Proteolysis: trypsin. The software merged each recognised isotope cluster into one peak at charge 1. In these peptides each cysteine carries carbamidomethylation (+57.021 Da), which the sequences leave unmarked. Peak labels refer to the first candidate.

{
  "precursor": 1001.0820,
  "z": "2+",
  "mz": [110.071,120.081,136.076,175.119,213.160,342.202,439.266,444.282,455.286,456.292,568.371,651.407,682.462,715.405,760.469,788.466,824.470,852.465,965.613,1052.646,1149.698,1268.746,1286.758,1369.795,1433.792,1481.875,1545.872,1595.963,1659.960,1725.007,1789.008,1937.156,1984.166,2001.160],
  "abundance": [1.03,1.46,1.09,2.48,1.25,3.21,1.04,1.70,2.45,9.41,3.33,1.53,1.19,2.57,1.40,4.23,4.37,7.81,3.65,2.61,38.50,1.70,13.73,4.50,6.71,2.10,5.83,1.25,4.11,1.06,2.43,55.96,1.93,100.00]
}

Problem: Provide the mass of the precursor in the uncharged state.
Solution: It comes to 2000.149 Da, via (m/z − 1.00728) × 2.

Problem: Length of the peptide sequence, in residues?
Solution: Length: 18 residues.

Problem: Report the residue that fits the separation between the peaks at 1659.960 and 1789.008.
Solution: Here the gap is 129.048, a match for glutamate (E) with its residue mass of 129.043.

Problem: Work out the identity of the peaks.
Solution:
ion	m/z
y1	175.119
y4	456.292
y6	682.462
y9	965.613
y10	1052.646
y11	1149.698
y12	1286.758
y13	1433.792
y15	1659.960
y16	1789.008
b2	213.160
b3	342.202
b4	455.286
b5	568.371
b6	715.405
b7	852.465
b14	1545.872
y4-NH3	439.266
y12-H2O	1268.746
y13-CH4SO	1369.795
y15-CH4SO	1595.963
y16-CH4SO	1725.007
b6-CH4SO	651.407
b7-CH4SO	788.466
b14-CH4SO	1481.875
a7	824.470
precursor	2001.160
immonium H	110.071

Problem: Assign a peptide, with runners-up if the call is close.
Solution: LVELLM(ox)HPSPSVLIPALR
ID confidence: 99%

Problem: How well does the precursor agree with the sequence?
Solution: Theory gives m/z 1001.0819; the error is then +0.1 ppm.

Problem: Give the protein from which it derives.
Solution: Importin subunit alpha (LOC104242786, A0A1U7XZ47, Nicotiana sylvestris), residues 290 to 307; the same sequence is also encoded elsewhere (other genes: 3).

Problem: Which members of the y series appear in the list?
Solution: y1, y4, y6, y9, y10, y11, y12, y13, y15 and y16.

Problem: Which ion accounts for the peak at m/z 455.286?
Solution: The ion b4 gives the peak at m/z 455.286; it corresponds to the first 4 residues (LVEL), charge 1+.